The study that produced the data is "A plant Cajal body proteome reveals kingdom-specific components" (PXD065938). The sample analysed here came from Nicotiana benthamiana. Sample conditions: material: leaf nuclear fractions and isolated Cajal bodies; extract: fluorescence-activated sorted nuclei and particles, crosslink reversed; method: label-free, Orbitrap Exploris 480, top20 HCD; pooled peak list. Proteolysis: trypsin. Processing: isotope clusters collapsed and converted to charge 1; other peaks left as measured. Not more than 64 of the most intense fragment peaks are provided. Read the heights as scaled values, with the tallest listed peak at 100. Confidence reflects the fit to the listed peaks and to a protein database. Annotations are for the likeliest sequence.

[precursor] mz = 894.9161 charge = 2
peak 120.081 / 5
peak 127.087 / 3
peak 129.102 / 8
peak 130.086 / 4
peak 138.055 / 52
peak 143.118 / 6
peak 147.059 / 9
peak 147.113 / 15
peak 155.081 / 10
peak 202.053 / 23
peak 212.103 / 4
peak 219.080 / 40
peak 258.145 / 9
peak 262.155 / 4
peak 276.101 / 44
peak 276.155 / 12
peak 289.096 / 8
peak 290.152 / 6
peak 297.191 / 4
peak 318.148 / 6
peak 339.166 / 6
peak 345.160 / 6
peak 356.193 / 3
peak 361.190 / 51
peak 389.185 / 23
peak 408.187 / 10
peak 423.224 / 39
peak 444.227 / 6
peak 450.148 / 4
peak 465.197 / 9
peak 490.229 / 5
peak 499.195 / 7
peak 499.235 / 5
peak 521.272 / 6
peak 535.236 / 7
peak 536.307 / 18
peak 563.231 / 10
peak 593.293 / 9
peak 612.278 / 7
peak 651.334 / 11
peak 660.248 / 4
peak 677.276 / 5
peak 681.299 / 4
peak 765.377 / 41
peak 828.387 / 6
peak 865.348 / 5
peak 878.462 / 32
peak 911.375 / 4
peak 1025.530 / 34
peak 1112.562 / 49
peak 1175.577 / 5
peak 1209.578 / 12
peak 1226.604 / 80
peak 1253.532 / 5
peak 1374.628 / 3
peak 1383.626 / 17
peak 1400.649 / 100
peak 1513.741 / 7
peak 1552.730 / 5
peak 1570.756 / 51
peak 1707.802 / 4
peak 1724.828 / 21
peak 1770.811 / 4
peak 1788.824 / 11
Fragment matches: no assignments
Hits: no confident match